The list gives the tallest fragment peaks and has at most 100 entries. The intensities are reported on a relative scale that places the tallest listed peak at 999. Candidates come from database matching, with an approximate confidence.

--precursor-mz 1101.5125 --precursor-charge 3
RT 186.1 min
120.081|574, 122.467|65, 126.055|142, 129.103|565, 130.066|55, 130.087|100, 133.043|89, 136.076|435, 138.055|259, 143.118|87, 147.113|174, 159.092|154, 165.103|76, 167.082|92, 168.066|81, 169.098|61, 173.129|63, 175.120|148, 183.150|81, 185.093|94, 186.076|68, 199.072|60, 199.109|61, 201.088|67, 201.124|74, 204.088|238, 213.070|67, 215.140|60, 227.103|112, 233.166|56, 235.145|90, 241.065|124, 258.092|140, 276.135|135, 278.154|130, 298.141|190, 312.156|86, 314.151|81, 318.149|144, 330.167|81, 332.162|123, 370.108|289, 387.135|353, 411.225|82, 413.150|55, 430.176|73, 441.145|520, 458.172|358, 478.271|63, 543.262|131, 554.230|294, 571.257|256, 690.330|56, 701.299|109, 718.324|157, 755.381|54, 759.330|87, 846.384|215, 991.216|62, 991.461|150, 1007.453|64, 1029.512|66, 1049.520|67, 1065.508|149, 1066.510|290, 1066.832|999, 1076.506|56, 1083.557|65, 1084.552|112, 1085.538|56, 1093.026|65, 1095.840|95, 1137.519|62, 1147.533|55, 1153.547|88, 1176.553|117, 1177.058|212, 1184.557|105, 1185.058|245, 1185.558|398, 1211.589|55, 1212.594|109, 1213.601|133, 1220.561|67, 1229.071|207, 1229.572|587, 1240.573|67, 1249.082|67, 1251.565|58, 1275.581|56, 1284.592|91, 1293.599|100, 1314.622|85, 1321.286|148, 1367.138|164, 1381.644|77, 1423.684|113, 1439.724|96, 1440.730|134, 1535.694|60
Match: C(cam)PEALFQPSFLGMESC(cam)GIH(cam)ETVYNSIMK
P(correct): 0.25
Other possibilities: C(cam)PEALFQPSFLGM(cam)ESC(cam)GIHETVYNSIMK (0.05)
Same sequence; the site is what is uncertain.
Peak identities under the best match: y21++ iso1 (1229.572), F immonium (120.081), y1-H2O+ (129.103), Y immonium (136.076), b4+ (458.172), b3+ (387.135), b5+ (571.257), b7+ (846.384), y21++ (1229.071), PEA internal (298.141), y1+ (147.113), b6+ (718.324), b2+ (258.092), a5+ (543.262), y2+ (278.154), PSF internal (332.162), y1-NH3+ (130.087), p-NH3+++ (1095.840), y22-NH3++ (1284.592), a1+ (133.043), ETV-H2O internal (312.156), PEAL internal (411.225), ETV internal (330.167), PSF-H2O internal (314.151), a4+ (430.176), y21-NH3++ (1220.561), y4+ (478.271), a6+ (690.330), y6+ (755.381)

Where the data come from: Sample: Bombyx mori. The sample: extract: HILIC glycopeptide enrichment, trypsin in-solution digest. The enzyme used for digestion was trypsin. Fragment spectra were generated by HCD and measured on Q Exactive HF.